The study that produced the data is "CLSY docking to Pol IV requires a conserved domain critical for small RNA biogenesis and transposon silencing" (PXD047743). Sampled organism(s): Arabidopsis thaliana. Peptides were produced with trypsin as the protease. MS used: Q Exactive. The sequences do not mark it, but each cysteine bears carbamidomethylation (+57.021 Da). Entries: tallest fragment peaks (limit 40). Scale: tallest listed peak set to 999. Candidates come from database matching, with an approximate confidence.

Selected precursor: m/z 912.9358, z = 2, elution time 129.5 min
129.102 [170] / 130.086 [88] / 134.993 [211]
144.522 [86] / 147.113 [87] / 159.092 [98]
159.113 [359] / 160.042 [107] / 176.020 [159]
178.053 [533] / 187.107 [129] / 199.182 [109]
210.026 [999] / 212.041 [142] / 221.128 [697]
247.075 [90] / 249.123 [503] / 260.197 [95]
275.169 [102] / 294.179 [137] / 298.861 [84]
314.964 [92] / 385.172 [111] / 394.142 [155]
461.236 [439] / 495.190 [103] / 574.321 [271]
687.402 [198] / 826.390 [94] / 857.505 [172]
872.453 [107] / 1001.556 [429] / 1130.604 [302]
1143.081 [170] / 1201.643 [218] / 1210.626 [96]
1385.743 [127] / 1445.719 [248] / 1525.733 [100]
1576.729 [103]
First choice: TFMDEAESGGLLLGEQK
P(correct): 99%
Calculated mass: 1823.8611 Da
Precursor error: -2.2 ppm
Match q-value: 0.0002
Order not fixed by the main ion series: T1-F2, S8-G9, G10-L11, G14-E15
Ions assigned: y1-H2O 129.102 | y1-NH3 130.086 | y1 147.113 | a2 221.128 | MD internal 247.075 | b2 249.123 | y2 275.169 | FMD internal 394.142 | y4 461.236 | b4 495.190 | y5 574.321 | y6 687.402 | y8 857.505 | y10 1001.556 | y11 1130.604 | y12 1201.643 | y14 1445.719 | y15 1576.729